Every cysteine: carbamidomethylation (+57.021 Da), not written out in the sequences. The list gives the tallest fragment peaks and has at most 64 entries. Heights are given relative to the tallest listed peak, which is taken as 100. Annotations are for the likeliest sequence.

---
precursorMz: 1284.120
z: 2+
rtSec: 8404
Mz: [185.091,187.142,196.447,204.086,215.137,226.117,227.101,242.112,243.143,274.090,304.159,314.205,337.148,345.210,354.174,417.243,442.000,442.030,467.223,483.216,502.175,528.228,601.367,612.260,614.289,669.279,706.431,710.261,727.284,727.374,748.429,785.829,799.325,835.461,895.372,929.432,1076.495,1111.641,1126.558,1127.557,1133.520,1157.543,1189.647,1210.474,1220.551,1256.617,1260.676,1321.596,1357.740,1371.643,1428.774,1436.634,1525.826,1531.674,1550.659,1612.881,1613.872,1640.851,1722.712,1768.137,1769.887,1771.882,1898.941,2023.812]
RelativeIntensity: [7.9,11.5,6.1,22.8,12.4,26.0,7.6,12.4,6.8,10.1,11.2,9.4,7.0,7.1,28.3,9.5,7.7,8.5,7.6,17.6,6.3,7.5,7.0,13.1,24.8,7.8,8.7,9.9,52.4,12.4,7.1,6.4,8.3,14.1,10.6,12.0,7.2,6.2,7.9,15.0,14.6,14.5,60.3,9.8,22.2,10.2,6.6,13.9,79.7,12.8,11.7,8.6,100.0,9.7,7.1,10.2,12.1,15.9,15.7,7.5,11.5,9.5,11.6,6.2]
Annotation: 304.159 (y2) | 417.243 (y3) | 601.367 (y5) | 748.429 (y6) | 835.461 (y7) | 1189.647 (y11) | 1260.676 (y12) | 1357.740 (y13) | 1428.774 (y14) | 1525.826 (y15) | 1640.851 (y16) | 1769.887 (y17) | 1898.941 (y18) | 1126.558 (y21++) | 669.279 (b6) | 1210.474 (b11) | 226.117 (internal APG) | 242.112 (internal PGS) | 354.174 (internal PQQ) | 483.216 (internal EPQQ) | 502.175 (internal QEED) | 612.260 (internal PQQEE) | 727.284 (internal PQQEED)
Likeliest peptide: DAEPQQEEDPAPAPGSLSFALLER
Chance of being right: 0.99
Other contenders: none in contention
PTMs: none
Explained intensity: 55%
Organism: Sparus aurata
Residues whose order the peaks leave open: D1-E3, P4-Q6, P14-L17, A20-L21, E23-R24

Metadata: Taxonomy: Sparus aurata. Conditions of this sample: material: skin mucus; treatment: hypoxia. Enzyme used for proteolysis: trypsin. Mass spectrometer used: Q Exactive.